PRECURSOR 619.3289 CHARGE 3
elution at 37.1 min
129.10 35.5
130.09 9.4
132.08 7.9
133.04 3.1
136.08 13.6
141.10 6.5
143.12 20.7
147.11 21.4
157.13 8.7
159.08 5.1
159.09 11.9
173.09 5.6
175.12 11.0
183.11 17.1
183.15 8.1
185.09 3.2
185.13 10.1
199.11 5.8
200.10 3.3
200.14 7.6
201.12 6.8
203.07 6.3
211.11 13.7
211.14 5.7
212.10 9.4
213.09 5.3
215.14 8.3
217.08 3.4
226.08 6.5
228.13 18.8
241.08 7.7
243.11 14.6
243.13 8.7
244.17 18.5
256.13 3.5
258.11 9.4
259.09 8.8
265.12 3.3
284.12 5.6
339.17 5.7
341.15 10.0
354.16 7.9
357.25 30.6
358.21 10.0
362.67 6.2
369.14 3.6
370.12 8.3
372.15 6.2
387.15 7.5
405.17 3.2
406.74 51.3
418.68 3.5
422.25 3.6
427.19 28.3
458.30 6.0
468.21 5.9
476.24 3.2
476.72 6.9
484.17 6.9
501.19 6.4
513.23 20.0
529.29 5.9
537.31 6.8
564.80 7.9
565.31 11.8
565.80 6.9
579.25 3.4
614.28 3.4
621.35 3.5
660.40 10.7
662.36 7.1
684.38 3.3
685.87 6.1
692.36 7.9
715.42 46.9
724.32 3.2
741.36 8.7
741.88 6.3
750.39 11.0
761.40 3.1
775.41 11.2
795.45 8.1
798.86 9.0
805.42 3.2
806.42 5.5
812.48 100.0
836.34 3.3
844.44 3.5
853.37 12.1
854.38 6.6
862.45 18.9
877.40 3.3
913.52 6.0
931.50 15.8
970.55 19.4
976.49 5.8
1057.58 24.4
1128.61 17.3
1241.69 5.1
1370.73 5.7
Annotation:
m/z 129.10: y1-18
m/z 130.09: y1-17
m/z 147.11: y1
m/z 157.13: internal LA-28
m/z 159.08: internal AS
m/z 185.13: internal LA
m/z 199.11: internal TP
m/z 200.14: a2
m/z 211.11: b2-17
m/z 215.14: internal EL-28
m/z 228.13: b2
m/z 241.08: internal EE-18
m/z 243.11: internal NQ
m/z 243.13: internal EL
m/z 244.17: y2
m/z 256.13: internal GTP
m/z 258.11: internal QE
m/z 259.09: internal EE
m/z 339.17: b3-17
m/z 358.21: y6^2
m/z 369.14: internal QEE-18
m/z 387.15: internal QEE
m/z 406.74: y7^2
m/z 422.25: internal PPAR
m/z 468.21: b4-17
m/z 501.19: internal NQEE
m/z 529.29: y10^2
m/z 564.80: y11^2
m/z 565.31: y11^2 isotope
m/z 614.28: b5
m/z 621.35: y12^2
m/z 685.87: y13^2
m/z 715.42: y6
m/z 741.88: y14-17^2
m/z 750.39: y14^2
m/z 795.45: y7-17
m/z 805.42: y15-18^2
m/z 806.42: b15^2
m/z 812.48: y7
m/z 913.52: y8
m/z 970.55: y9
m/z 1057.58: y10
m/z 1128.61: y11
m/z 1241.69: y12
m/z 1370.73: y13
Likeliest peptide: INQEELASGTPPARFPK as its M+1 isotope
ID confidence: 0.90
Monoisotopic mass: 1853.9636 Da | Bonds covered: 12 of 16 | Source protein: FYN-binding protein 1 (FYB1, O15117) | Protein positions: 299-315 | Protein's organism: Homo sapiens | Order taken from the database: I1-N2, P12-F15

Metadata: Sample from Homo sapiens. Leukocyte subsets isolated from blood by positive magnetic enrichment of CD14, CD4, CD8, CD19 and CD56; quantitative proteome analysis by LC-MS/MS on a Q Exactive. Recorded for this sample: clinical group: rheumatoid arthritis; material: CD56+ NK cells; treatment: tocilizumab; time: 4 months; method: LC-MS/MS Q Exactive. Proteolysis: trypsin. Fragmentation was done with HCD.